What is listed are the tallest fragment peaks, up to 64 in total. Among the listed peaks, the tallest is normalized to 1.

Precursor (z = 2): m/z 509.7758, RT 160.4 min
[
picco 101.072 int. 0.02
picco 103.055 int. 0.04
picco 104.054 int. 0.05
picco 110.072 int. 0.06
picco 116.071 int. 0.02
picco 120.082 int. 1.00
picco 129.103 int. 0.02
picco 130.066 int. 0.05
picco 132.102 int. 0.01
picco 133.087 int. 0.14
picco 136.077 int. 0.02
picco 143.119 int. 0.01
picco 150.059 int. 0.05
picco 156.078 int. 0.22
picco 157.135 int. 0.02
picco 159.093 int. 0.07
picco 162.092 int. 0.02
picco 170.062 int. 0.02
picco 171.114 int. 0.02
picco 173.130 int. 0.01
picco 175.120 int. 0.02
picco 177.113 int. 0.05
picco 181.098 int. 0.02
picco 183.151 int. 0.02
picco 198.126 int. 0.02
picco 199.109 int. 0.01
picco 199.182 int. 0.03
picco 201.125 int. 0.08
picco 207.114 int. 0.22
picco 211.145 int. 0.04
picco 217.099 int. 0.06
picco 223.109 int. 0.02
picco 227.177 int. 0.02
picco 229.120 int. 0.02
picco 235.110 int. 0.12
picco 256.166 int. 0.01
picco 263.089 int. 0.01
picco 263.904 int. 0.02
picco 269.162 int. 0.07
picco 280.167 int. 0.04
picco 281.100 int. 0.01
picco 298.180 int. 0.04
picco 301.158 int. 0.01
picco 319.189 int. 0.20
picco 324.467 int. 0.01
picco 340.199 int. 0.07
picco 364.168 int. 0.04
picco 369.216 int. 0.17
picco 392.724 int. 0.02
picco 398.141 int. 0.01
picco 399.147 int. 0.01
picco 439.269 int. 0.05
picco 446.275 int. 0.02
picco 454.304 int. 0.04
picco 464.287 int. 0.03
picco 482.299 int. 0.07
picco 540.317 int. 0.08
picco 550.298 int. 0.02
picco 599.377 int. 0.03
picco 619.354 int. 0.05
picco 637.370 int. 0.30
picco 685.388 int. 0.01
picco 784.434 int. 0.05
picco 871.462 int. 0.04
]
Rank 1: FSFPTVALH (99%)
Elemental formula: C50H71N11O12 | Calculated monoisotopic mass: 1017.5284 Da | Precursor error: +8.5 ppm | Explained intensity: 74% | Source protein: Probable ATP-dependent RNA helicase DDX49 (DDX49, Q9Y6V7) | Residues: 271-279 | Protein's organism: Homo sapiens
Annotated peaks: y1 +H 156.078 | y2 +L 269.162 | y3 +A 340.199 | y4 +V 439.269 | y5 +T 540.317 | y6 +P 637.370 | y6++ 319.189 | y7 +F 784.434 | y7++ 392.724 | b2 +FS 235.110 | y6-H2O 619.354 | b2-H2O 217.099 | b3-H2O 364.168 | a2 207.114 | internal VA-CO 143.119 | internal VA 171.114 | internal TV-CO 173.130 | internal PT-H2O 181.098 | internal PT 199.109 | internal TV 201.125 | internal PTV-H2O 280.167 | internal PTV 298.180 | internal PTVA 369.216 | internal PTVAL 482.299 | H immonium 110.072 | F immonium 120.082

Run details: This one is from Homo sapiens. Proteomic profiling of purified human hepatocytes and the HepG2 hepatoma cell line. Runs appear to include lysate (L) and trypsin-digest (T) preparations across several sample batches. Sample details: method: Q Exactive, LC-MS/MS. Fragmented by HCD.